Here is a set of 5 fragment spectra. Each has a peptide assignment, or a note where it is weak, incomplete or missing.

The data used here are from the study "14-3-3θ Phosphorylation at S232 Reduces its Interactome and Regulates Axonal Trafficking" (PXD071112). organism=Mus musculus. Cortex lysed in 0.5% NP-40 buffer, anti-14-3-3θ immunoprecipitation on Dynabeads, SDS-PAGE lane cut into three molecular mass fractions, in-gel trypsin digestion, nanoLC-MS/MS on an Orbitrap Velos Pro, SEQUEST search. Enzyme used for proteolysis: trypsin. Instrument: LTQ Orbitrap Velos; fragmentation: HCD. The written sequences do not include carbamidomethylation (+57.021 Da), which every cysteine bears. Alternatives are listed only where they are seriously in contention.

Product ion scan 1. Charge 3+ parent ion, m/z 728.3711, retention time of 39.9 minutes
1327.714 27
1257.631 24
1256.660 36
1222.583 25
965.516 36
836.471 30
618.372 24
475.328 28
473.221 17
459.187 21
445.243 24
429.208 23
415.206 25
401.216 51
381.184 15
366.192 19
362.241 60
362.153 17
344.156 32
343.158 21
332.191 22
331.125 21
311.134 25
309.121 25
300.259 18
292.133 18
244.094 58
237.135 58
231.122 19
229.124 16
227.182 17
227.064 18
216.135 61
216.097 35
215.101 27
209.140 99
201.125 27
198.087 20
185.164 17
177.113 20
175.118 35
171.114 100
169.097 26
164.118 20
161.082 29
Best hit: GIVDQSQQAYQEAFE[+14.0157]ISKK
Chance of being right: 20%
Other contenders: GIVDQSQQAYQE[+14.0157]AFEISKK (20%); none of these (60%)
Fragment assignments (best match): 171.114 = b2, 331.125 = internal DQS, 344.156 = internal QSQ, 362.241 = y3, 459.187 = internal DQSQ, 475.328 = y4, 618.372 = y5, 965.516 = y8, 1256.660 = y10, 1327.714 = y11

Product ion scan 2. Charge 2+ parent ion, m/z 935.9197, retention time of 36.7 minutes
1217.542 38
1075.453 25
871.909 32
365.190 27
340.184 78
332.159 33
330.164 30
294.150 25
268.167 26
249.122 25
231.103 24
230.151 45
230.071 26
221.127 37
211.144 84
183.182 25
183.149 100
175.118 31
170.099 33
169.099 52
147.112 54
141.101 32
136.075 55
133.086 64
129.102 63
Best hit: [+26.0157]-LAEQAERYDDMASAM[+15.9949]K
Chance of being right: 35%
Other contenders: none of these (65%)
Fragment assignments: 129.102 = y1-H2O, 136.075 = imm(Y), 147.112 = y1, 183.149 = a2, 211.144 = b2, 230.151 = y2-CH4SO, 294.150 = y2, 340.184 = b3, 365.190 = y3, 1217.542 = b10

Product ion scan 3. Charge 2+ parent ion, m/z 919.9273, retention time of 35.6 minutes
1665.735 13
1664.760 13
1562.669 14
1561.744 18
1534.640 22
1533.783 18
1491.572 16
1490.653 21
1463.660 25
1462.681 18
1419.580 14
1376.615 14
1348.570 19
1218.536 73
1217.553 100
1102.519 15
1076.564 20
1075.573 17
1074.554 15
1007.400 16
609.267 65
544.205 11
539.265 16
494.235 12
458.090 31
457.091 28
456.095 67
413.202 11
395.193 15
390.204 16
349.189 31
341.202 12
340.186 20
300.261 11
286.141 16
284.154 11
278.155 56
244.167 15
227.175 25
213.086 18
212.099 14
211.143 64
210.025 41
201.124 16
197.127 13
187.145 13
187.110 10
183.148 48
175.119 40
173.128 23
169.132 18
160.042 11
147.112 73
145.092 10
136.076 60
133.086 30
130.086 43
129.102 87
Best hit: [+26.0157]-LAEQAERYDDMAAAMK
Chance of being right: 75%
Other contenders: none of these (25%)
Fragment assignments: 129.102 = y1-H2O, 130.086 = y1-NH3, 136.076 = imm(Y), 147.112 = y1, 183.148 = a2, 211.143 = b2, 278.155 = y2, 340.186 = b3, 349.189 = y3, 609.267 = b10²⁺, 1102.519 = b9, 1217.553 = b10, 1348.570 = b11, 1490.653 = b13

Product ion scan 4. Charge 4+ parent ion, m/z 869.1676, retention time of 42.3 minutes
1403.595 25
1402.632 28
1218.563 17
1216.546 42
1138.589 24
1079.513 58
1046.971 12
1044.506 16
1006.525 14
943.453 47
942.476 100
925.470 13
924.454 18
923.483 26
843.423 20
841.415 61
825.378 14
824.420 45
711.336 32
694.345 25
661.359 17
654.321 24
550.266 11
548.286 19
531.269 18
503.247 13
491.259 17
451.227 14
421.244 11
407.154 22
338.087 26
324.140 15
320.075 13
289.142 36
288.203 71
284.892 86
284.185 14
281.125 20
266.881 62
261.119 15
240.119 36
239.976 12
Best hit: YPIE[+14.0157]HGIVTNWDDM[+15.9949]EKIWHHTFYNELR
Chance of being right: 30%
Other contenders: none of these (70%)
Fragment assignments: 261.119 = b2, 288.203 = y2, 324.140 = internal WH, 407.154 = internal YNE, 451.227 = internal IE[+14.0157]HG, 491.259 = internal PIE[+14.0157]H, 531.269 = y8-H2O²⁺, 654.321 = b5, 661.359 = internal PIE[+14.0157]HGI, 694.345 = y5, 711.336 = b6, 824.420 = b7, 841.415 = y6, 923.483 = b8, 924.454 = y7-H2O, 942.476 = y7, 1006.525 = b9-H2O, 1079.513 = y8, 1138.589 = b10, 1216.546 = y18-H2O²⁺, 1402.632 = y10

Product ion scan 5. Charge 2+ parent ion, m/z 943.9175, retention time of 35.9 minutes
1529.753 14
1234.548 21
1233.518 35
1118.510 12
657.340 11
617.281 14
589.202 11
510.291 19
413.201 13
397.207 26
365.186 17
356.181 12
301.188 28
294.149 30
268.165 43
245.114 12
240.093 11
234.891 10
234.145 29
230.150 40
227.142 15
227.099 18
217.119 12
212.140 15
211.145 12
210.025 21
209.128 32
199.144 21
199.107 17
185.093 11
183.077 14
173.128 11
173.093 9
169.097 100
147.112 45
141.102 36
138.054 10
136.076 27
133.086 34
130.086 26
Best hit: [+42.0106]-LAEQAERYDDMASAM[+15.9949]K
Chance of being right: 35%
Other contenders: none of these (65%)
Fragment assignments: 130.086 = y1-NH3, 136.076 = imm(Y), 147.112 = y1, 199.144 = a2, 209.128 = b2-H2O, 227.142 = b2, 230.150 = y2-CH4SO, 294.149 = y2, 301.188 = y3-CH4SO, 356.181 = b3, 365.186 = y3, 617.281 = b10²⁺, 1118.510 = b9, 1233.518 = b10